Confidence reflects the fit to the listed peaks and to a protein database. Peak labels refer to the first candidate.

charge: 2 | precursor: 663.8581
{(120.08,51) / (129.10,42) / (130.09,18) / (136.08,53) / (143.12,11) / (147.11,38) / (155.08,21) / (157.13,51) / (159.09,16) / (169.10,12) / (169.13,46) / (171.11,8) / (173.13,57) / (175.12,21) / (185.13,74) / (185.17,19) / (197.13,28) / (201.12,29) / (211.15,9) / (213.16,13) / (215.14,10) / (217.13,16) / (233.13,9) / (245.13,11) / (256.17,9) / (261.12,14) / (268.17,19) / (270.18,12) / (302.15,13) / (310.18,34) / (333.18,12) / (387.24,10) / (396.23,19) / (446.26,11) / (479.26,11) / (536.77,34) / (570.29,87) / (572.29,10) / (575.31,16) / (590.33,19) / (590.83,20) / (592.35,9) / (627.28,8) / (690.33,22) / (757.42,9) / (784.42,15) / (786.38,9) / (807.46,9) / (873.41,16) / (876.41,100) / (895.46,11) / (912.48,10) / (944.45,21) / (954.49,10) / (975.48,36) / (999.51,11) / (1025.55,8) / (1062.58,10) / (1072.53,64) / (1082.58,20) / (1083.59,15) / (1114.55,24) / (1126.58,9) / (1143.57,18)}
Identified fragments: 147.11 [y1 +K], 310.18 [y2 +Y], 570.29 [y4 +PY], 784.42 [y6 +TI], 912.48 [y7 +Q], 1082.58 [y9 +GL], 590.33 [y10^2+ +P], 245.13 [b2 +FP], 302.15 [b3 +G], 757.42 [b7], 129.10 [y1-H2O], 130.09 [y1-NH3], 895.46 [y7-NH3], 217.13 [a2], 268.17 [int. PGL], 396.23 [int. PGLQ], 120.08 [imm. F], 136.08 [imm. Y], 590.83 [y10^2+ isotope]
Sequence: FPGLQTIPYYK - 0.99
Formula: C66H95N13O16; Calculated mass: 1325.7020 Da; Mass error: -0.2 ppm; Intensity explained: 34%; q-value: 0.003; Neutral mass: 1325.702 Da

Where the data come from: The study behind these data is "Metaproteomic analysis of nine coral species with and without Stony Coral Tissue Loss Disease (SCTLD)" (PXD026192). Sample details: organism: Pseudodiploria clivosa; material: coral nubbin (tissue with skeleton). The sample was digested using trypsin. Measurements were performed with Orbitrap Fusion Lumos as the instrument.